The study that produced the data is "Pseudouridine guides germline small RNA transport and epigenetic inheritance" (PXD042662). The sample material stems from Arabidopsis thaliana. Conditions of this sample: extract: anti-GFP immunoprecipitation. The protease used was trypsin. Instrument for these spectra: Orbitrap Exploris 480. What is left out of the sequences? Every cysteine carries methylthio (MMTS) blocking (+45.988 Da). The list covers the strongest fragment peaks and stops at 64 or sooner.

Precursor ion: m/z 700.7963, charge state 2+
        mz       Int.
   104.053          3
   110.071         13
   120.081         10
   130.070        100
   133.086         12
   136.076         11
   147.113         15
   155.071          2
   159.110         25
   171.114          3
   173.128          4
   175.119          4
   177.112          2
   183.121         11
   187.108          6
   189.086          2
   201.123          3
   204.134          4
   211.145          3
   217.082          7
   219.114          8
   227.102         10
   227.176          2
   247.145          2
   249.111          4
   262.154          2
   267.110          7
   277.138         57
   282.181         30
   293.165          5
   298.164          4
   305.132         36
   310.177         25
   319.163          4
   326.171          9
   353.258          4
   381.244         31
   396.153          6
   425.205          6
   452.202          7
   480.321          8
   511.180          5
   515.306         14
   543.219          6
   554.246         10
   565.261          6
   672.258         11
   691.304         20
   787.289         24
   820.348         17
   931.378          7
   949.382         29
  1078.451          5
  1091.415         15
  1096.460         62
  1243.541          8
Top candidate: (+26)-MFFEEHEDYK, probability 0.75
Measured neutral mass: 1399.578 Da
Ion assignments:
Imm-M: 104.053
Imm-H: 110.071
Imm-F: 120.081
a1: 130.070
Imm-Y: 136.076
y1: 147.113
internal EH: 267.110
a2: 277.138
b2: 305.132
y2: 310.177
internal EEH: 396.153
y3: 425.205
b3: 452.202
internal EHED: 511.180
internal FEEH: 543.219
y4: 554.246
y5: 691.304
y6: 820.348
y7-H2O: 931.378
y7: 949.382
y8-H2O: 1078.451
b8: 1091.415
y8: 1096.460